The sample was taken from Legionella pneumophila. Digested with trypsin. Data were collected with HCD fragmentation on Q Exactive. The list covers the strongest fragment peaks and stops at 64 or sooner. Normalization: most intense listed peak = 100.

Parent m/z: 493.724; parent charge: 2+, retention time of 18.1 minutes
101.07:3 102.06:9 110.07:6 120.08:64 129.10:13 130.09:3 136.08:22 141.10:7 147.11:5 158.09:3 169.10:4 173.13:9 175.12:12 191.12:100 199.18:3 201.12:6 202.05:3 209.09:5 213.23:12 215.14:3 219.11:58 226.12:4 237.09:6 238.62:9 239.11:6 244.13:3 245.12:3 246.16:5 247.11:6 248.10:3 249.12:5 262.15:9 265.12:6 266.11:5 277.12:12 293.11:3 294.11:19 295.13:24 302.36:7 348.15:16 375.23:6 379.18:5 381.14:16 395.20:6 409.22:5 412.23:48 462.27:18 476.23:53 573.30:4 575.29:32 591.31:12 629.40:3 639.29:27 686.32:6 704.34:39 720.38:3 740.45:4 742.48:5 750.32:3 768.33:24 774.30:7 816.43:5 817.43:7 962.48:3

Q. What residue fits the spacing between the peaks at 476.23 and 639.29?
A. The step is 163.06; tyrosine (Y) has residue mass 163.06 and matches it.

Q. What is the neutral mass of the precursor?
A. 985.433 Da, obtained as 2 × (m/z − 1.00728).

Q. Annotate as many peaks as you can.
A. 175.12 = y1 +R, 379.18 = y3 +GM[Oxidation], 476.23 = y4 +P, 238.62 = y4++, 639.29 = y5 +Y, 768.33 = y6 +E, 219.11 = b2 +AF, 348.15 = b3 +E, 158.09 = y1-NH3, 412.23 = y4-CH4SO, 575.29 = y5-CH4SO, 704.34 = y6-CH4SO, 750.32 = y6-H2O, 191.12 = a2, 249.12 = int FE-CO, 265.12 = int EY-CO, 277.12 = int FE, 293.11 = int EY, 102.06 = imm E, 120.08 = imm F, 136.08 = imm Y

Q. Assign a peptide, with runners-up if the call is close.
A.
1. AFEYPGM[Oxidation]R | 0.99

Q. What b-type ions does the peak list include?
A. b2 and b3.

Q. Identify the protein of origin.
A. SdbC (sdbC, Q6RCR5), residues 142 to 149.

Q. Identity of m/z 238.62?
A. m/z 238.62 is labelled y4++, which refers to the last 4 residues (PGMR), charge 2+.